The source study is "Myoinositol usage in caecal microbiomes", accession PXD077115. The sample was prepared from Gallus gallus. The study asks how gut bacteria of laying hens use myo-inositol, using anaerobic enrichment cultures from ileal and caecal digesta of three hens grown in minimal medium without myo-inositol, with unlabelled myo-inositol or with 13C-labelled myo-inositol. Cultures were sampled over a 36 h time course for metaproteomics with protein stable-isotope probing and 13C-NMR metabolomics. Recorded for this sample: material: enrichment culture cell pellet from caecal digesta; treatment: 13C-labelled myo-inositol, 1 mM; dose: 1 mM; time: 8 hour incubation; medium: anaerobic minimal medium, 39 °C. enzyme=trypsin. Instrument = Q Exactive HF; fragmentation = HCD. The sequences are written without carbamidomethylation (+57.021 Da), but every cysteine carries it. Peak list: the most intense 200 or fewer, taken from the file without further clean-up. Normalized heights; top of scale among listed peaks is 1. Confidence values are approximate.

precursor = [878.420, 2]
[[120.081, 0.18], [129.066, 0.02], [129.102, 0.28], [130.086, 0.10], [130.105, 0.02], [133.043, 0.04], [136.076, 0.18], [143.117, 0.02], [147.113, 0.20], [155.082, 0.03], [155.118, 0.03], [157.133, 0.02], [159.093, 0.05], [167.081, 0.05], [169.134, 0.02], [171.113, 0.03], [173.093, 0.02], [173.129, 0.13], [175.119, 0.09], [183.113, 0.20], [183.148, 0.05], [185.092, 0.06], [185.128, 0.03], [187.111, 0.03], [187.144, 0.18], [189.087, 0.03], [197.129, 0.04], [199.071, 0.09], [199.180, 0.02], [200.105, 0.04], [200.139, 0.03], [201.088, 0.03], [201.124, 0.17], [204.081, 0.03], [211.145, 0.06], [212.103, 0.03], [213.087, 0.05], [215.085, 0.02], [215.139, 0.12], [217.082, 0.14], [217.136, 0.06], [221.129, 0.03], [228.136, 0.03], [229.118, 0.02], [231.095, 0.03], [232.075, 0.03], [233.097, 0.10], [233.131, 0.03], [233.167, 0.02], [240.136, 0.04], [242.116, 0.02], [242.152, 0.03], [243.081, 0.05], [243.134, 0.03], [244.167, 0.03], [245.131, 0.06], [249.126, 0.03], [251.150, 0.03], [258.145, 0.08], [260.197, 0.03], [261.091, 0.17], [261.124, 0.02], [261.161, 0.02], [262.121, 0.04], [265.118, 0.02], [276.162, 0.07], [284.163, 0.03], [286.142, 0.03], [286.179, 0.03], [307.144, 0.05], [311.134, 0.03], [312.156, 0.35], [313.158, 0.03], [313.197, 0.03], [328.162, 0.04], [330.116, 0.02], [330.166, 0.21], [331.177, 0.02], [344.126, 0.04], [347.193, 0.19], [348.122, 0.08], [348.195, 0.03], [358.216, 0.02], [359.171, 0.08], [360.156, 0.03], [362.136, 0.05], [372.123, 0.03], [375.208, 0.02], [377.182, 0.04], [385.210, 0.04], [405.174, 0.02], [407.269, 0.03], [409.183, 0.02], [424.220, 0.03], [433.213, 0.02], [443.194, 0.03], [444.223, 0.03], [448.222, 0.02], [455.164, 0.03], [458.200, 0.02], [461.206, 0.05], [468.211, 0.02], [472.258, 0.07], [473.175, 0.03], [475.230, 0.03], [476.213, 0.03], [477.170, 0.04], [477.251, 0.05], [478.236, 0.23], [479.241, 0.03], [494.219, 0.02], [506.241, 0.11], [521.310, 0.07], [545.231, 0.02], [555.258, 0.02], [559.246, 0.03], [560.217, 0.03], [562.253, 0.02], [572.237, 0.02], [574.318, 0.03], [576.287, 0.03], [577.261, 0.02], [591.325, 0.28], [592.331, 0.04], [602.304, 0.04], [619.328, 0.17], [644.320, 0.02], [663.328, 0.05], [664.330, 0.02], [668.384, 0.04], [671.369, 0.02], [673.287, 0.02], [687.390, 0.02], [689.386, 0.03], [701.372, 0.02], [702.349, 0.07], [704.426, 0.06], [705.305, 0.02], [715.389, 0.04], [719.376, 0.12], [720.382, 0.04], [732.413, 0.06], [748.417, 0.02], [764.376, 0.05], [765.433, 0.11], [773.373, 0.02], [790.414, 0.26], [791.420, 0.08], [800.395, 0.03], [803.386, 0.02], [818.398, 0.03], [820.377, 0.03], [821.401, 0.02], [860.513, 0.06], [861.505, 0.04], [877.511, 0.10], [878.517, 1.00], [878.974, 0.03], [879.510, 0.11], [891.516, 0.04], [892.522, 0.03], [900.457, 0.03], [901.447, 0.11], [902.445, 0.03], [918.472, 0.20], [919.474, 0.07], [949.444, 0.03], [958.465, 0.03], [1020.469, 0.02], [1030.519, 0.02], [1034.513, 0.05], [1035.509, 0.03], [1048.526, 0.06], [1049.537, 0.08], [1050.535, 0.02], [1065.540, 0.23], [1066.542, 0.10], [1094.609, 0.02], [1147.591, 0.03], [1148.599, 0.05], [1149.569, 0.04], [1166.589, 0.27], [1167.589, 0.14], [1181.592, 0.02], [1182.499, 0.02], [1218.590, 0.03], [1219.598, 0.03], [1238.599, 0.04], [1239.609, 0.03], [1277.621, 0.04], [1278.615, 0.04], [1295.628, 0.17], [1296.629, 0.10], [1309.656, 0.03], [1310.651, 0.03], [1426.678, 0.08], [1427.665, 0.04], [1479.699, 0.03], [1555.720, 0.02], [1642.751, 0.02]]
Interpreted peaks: 147.113 y1, 347.193 y3, 478.236 y4, 719.376 y6, 790.414 y7, 918.472 y8, 1065.540 y9, 1166.589 y10, 1295.628 y11, 1426.678 y12, 1555.720 y13, 1642.751 y14, 201.124 b2, 330.166 b3, 461.206 b4, 129.102 y1-H2O, 130.086 y1-NH3, 258.145 y2-H2O, 701.372 y6-H2O, 702.349 y6-NH3, 900.457 y8-H2O, 901.447 y8-NH3, 1149.569 y10-NH3, 1277.621 y11-H2O, 183.113 b2-H2O, 312.156 b3-H2O, 443.194 b4-H2O, 572.237 b5-H2O, 673.287 b6-H2O, 173.129 a2, 433.213 a4, 173.093 internal AE-CO, 189.087 internal SE-CO, 199.071 internal SE-H2O, 200.105 internal QA, 201.088 internal AE, 217.082 internal SE, 217.136 internal LM-CO, 221.129 internal TF-CO, 233.097 internal EM-CO, 242.152 internal QL, 243.081 internal EM-H2O, 245.131 internal LM, 249.126 internal TF, 261.091 internal EM, 328.162 internal QAQ, 344.126 internal MET-H2O, 348.122 internal SEM, 359.171 internal TFQ-H2O, 362.136 internal MET, 377.182 internal TFQ, 448.222 internal TFQA, 475.230 internal FQAQ, 120.081 imm F, 130.105 y1-H2O iso1, 313.158 b3-H2O iso1, 348.195 y3 iso1, 479.241 y4 iso1, 720.382 y6 iso1, 791.420 y7 iso1, 902.445 y8-NH3 iso1, 919.474 y8 iso1, 1066.542 y9 iso1, 1167.589 y10 iso1, 1278.615 y11-H2O iso1, 1296.629 y11 iso1
Plausible peptides:
1. LSEMETFQAQLMAEK: firm, 99%
Molecular formula: C75H122N18O26S2 | Intensity explained: 49% | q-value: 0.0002